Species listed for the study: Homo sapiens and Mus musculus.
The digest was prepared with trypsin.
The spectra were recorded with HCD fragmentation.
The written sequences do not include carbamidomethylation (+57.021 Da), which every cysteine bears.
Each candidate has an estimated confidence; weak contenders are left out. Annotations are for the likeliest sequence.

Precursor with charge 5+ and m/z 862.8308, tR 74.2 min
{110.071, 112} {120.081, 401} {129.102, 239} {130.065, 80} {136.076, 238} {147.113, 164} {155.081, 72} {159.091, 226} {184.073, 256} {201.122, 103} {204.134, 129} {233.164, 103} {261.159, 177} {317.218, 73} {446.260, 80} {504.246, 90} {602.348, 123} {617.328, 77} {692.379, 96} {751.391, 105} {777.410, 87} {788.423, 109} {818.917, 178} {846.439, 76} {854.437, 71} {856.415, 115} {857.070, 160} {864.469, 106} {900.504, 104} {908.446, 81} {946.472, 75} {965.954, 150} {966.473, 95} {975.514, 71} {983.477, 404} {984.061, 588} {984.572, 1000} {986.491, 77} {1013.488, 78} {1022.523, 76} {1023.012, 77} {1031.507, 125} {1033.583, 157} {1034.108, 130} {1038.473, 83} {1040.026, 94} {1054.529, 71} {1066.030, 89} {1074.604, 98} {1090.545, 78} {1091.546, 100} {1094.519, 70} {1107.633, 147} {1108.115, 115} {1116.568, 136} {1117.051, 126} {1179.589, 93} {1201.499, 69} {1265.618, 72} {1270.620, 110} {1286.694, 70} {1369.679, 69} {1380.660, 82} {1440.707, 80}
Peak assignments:
y1: 147.11
y2: 261.16
y11: 1270.62
y12: 1369.68
y13: 1440.71
y14++: 777.41
y16++: 908.45
y17++: 965.95
y18++: 1022.52
y19++: 1066.03
y20++: 1116.57
b7: 986.49
b13++: 818.92
b16++: 983.48
b17++: 1040.03
b18++: 1090.55
y1-H2O: 129.10
b17-NH3++: 1031.51
imm(H): 110.07
imm(F): 120.08
imm(Y): 136.08
imm(W): 159.09
Rank 1: RTWEHYIHVLTEAVDDITSIDDFLAVSESHILEDVNK, fairly confident
Modifications: none
Chemical formula: C192H293N49O64
Cleavages seen: 14 of 36
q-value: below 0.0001
Species: Mus musculus
Observed mass: 4309.118 Da
Order taken from the database: R1-I7, H8-A13, V14-D16, D22-F23, S27-V35